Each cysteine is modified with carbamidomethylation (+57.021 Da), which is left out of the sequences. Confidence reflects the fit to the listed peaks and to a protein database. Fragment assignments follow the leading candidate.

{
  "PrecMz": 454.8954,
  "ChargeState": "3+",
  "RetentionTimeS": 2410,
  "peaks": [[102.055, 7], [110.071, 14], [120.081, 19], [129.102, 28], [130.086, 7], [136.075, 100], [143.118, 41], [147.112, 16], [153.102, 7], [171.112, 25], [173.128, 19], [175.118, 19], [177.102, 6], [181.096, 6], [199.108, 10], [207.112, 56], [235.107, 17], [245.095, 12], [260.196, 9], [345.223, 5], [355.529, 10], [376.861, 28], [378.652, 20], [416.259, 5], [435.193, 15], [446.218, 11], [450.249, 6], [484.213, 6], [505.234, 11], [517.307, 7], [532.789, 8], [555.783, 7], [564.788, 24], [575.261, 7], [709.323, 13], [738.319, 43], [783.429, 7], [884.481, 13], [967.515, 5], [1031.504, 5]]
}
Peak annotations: 102.055: imm E, 110.071: imm H, 129.102: y1-18, 130.086: y1-17, 136.075: imm Y, 147.112: y1, 207.112: a2, 235.107: b2, 245.095: internal-PM[+15.9949], 260.196: y2, 376.861: y10^3, 532.789: y10-64^2, 555.783: y10-18^2, 564.788: y10^2, 783.429: y7, 884.481: y8, 967.515: y9-64
Match: YAPM[+15.9949]TSGEHLLK, probability 99%
Chemical formula: C60H95N15O19S; Calculated monoisotopic mass: 1361.6649 Da; Precursor mass error: -0.4 ppm; Neutral mass: 1361.664 Da; Residues the ladder does not order: Y1-A2, P3-M4, S6-L10

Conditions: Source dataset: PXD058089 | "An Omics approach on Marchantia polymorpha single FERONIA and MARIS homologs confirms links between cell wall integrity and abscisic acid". The sample was sourced from Marchantia polymorpha. Thalli with rhizoids ground, urea/DTT extraction, chloroform-methanol precipitation, trypsin digest; pooled library SCX StageTip fractionation; EASY-nLC 1200 C18 nanoLC, Q Exactive Plus, data-dependent Top15 HCD. Experimental condition: run type: fraction series; material: thallus with rhizoids; pooled conditions: Tak-1, Tak-2, Mpfer-1, Mpmri-1; extract: strong cation exchange fractionation; fraction: SCX fraction 8. The peptides come from proteins digested with trypsin. Instrument and fragmentation method: Q Exactive Plus, HCD.